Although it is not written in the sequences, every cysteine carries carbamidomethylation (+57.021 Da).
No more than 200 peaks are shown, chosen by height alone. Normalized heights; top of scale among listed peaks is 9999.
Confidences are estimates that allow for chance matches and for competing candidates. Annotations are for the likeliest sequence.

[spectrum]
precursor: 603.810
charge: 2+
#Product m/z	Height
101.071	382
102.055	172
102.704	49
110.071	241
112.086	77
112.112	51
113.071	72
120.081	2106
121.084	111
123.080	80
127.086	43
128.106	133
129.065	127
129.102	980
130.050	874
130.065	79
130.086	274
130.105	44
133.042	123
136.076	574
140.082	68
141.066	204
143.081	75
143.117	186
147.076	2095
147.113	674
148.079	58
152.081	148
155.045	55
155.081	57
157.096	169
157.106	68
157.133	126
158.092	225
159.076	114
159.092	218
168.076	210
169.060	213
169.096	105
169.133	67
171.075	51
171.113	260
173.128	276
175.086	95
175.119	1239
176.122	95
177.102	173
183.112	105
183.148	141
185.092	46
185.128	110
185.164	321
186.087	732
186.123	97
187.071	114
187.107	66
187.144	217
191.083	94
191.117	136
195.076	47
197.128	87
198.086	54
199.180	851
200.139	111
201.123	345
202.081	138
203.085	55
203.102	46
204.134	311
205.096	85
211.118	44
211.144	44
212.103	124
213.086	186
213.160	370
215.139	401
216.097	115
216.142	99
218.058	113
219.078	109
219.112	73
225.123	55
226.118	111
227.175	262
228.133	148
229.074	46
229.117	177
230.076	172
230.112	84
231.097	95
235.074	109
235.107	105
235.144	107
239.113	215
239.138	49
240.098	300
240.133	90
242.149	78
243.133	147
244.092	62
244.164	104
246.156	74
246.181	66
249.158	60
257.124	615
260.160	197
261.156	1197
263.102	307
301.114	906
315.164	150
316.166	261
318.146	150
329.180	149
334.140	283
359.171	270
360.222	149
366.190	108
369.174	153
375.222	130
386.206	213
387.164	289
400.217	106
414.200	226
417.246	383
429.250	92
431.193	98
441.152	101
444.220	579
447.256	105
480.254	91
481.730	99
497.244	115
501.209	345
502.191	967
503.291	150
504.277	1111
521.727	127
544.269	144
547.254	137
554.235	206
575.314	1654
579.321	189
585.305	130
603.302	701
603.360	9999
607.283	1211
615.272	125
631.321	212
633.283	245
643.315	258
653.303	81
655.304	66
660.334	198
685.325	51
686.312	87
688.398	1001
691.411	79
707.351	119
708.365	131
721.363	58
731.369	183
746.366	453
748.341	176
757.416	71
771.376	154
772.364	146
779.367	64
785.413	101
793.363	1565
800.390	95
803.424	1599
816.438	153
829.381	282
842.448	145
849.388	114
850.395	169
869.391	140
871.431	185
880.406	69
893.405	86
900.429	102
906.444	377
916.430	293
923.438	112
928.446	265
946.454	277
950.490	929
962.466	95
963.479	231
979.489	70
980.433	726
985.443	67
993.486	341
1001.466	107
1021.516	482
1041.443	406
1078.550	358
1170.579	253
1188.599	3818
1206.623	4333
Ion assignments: y1 = 147.113, y2 = 204.134, y3 = 261.156, y4 = 360.222, y5 = 417.246, y6 = 504.277, y7 = 575.314, y8 = 688.398, y9 = 803.424, y10 = 950.490, y12 = 1078.550, b2 = 186.087, b3 = 257.124, b10 = 946.454, y1-H2O = 129.102, y1-NH3 = 130.086, y2-H2O = 186.123, y2-NH3 = 187.107, y5-NH3 = 400.217, y9-H2O = 785.413, b2-H2O = 168.076, b2-NH3 = 169.060, b3-H2O = 239.113, b3-NH3 = 240.098, b4-NH3 = 387.164, b5-H2O = 501.209, b5-NH3 = 502.191, b6-NH3 = 615.272, b7-H2O = 685.325, b7-NH3 = 686.312, b8-H2O = 772.364, b9-H2O = 829.381, b10-H2O = 928.446, a1 = 101.071, a2 = 158.092, internal ASG-H2O = 198.086, internal ASG = 216.097, internal ASGV = 315.164, internal LASG = 329.180, internal AFD = 334.140, immonium F = 120.081, immonium F isotope = 121.084
Peptide matches:
  QGAFDLASGVGGK 0.99
Modified residues: none
Molecular formula: C52H83N15O18
Share of listed intensity explained: 28%
Backbone bonds with an ion: 12 of 12
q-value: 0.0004
Neutral mass: 1205.605 Da

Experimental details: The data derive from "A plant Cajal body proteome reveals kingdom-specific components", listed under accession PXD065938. Sample origin: Nicotiana benthamiana. Experimental condition: material: leaf nuclear fractions and isolated Cajal bodies; extract: fluorescence-activated sorted nuclei and particles, crosslink reversed; method: label-free, Orbitrap Exploris 480, top20 HCD; pooled peak list. Digestion: trypsin. Fragment m/z values are singly charged equivalents where a charge could be assigned, and as recorded otherwise.